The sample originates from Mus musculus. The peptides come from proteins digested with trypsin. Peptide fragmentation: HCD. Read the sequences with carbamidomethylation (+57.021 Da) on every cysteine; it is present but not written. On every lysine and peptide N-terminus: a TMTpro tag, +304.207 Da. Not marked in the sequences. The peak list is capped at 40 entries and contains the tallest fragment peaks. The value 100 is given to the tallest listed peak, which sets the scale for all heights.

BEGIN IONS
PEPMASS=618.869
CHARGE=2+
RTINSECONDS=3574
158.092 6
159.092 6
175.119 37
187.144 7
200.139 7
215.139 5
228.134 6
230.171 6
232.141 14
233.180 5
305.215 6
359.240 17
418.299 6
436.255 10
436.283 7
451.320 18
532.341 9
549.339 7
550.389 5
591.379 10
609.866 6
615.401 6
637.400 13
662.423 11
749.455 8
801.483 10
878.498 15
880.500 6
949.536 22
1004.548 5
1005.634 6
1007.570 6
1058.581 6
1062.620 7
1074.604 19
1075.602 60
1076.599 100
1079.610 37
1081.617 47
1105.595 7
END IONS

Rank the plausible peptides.
MILSEAIR (99%)

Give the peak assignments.
y1-NH3 158.09
y1 175.12
cleaved tag 305.22
y3 359.24
b1 436.26
b2 549.34
parent-H2O²⁺ 609.87
b3 662.42
b4 749.46
y7 801.48
b5 878.50
b6 949.54
b7 1062.62